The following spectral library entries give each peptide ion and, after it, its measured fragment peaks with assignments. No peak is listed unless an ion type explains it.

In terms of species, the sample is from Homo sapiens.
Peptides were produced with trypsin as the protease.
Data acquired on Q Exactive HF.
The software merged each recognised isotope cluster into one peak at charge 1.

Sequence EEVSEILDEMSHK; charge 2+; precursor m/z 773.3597
> 147.113 2331 "y1"
> 199.071 2343 "internal SE-H2O"
> 201.123 3824 "internal EV-CO"
> 217.081 2277 "internal SE"
> 229.118 4105 "internal EV"
> 231.097 4440 "a2"
> 241.081 3481 "b2-H2O"
> 259.092 9138 "b2"
> 284.171 2305 "y2"
> 371.202 2694 "y3"
> 427.183 2455 "b4-H2O"
> 631.281 2973 "y5"
> 746.309 4498 "y6"
> 859.398 9999 "y7"
> 972.483 6014 "y8"
> 1101.521 2555 "y9"
> 1188.558 8664 "y10"
> 1287.618 2433 "y11"
Confidence: 99%

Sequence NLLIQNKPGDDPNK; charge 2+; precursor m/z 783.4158
> 147.112 976 "y1"
> 199.180 1122 "internal LL-CO"
> 200.139 7636 "a2"
> 212.103 1753 "internal PN"
> 227.175 850 "internal LL"
> 228.134 5585 "b2"
> 242.150 637 "internal IQ"
> 243.145 1003 "y2-H2O"
> 261.155 1693 "y2"
> 313.225 652 "a3"
> 323.207 703 "b3-H2O"
> 340.197 647 "y3-H2O"
> 341.219 7040 "b3"
> 358.208 5971 "y3"
> 371.204 682 "internal QNK"
> 385.136 2715 "internal PGDD"
> 473.235 1254 "y4"
> 627.269 606 "y6-H2O"
> 724.327 819 "y7-H2O"
> 742.336 9999 "y7"
> 870.428 1268 "y8"
> 967.445 804 "y9-NH3"
> 984.468 1975 "y9"
> 1225.609 689 "y11"
Confidence: 99%

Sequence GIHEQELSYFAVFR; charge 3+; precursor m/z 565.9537
> 158.092 1194 "y1-NH3"
> 171.113 1455 "b2"
> 175.119 4877 "y1"
> 201.124 2812 "internal LS"
> 215.138 1642 "internal EL-CO"
> 219.113 2026 "b4++"
> 243.134 1698 "internal EL"
> 267.107 1114 "internal HE"
> 283.144 1306 "b5++"
> 290.160 1263 "b3-H2O"
> 305.160 2702 "y2-NH3"
> 308.172 2214 "b3"
> 318.180 1175 "internal FAV"
> 322.188 1791 "y2"
> 421.255 4336 "y3"
> 437.217 1872 "b4"
> 492.294 8983 "y4"
> 524.212 998 "internal HEQE"
> 639.360 9999 "y5"
> 694.315 4338 "b6"
> 802.423 2712 "y6"
> 876.417 2064 "b8-H2O"
> 889.455 4314 "y7"
Confidence: 99%